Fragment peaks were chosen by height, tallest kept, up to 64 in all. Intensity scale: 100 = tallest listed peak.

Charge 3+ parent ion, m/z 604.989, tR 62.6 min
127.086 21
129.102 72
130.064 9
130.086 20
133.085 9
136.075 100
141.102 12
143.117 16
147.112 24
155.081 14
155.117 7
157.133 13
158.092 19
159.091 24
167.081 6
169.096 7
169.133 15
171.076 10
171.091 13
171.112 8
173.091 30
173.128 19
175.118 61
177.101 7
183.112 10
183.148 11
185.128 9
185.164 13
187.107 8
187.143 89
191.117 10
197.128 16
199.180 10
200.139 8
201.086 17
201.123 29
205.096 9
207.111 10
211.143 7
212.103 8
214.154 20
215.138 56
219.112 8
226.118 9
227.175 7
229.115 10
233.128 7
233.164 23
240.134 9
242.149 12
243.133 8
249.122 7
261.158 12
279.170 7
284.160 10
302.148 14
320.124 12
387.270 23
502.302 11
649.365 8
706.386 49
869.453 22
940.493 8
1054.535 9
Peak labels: Y immonium at 136.075, y1-17 at 158.092, int(SL-28) at 173.128, y1 at 175.118, int(GF-28) at 177.101, int(SL-18) at 183.112, a2 at 187.143, b2-18 at 197.128, int(SL) at 201.123, int(GF) at 205.096, b2 at 215.138, int(GFD) at 320.124, y3 at 387.270, y4 at 502.302, y5 at 649.365, y6 at 706.386, y7 at 869.453, y8 at 940.493, y9 at 1054.535
Suggested sequence: TLTSLSGVNAYGFDLVR - 0.99
Chemical formula: C81H129N21O26
Calculated mass: 1811.9418 Da
Share of listed intensity explained: 48%
Backbone bonds with an ion: 9 of 16
Precursor neutral mass: 1811.945 Da
Residues the ladder does not order: T1-L2, T3-V8, L15-V16

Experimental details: Protein digestion was performed with trypsin. The fragments were produced by HCD.